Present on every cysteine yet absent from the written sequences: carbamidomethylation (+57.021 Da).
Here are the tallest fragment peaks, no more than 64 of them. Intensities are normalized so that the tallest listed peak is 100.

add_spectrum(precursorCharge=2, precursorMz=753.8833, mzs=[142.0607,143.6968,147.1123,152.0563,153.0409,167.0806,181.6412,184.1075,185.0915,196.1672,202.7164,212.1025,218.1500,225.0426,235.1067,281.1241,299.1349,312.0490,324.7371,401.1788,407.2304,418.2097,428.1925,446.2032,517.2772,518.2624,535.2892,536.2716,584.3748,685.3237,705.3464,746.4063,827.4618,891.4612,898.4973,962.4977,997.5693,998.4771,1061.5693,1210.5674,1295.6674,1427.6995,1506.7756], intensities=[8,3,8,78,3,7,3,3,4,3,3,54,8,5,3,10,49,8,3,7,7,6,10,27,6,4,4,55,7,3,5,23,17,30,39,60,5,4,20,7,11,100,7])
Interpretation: PNSFVAGADIQM[+15.9949]IK
Posterior probability: 99%
Matched intensity: 52%; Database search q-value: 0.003; Protein's organism: Caenorhabditis elegans; Observed mass: 1505.752 Da; Order not shown by the fragments: P1-N2, G7-I10, M12-I13
Fragment assignments: 962.50 (y9) | 212.10 (b2) | 299.13 (b3) | 898.50 (y9-CH4SO) | 891.46 (y8) | 446.20 (b4) | 1061.57 (y10) | 827.46 (y8-CH4SO) | 1295.67 (y12) | 281.12 (b3-H2O) | 428.19 (b4-H2O) | 147.11 (y1) | 407.23 (y3) | 584.37 (y5-CH4SO) | 418.21 (a4) | 517.28 (y4-H2O) | 997.57 (y10-CH4SO) | 518.26 (y4-NH3) | 535.29 (y4) | 184.11 (a2) | 235.11 (int SF)

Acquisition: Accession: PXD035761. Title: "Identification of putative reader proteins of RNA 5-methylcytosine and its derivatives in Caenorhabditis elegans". The material is from Caenorhabditis elegans. Recorded for this sample: material: whole worm lysate, RNA bait pulldown; time: gravid adult; medium: NGM plates with E. coli HB101. Enzyme: trypsin. Instrument used: Q Exactive. Fragment m/z values are singly charged equivalents where a charge could be assigned, and as recorded otherwise.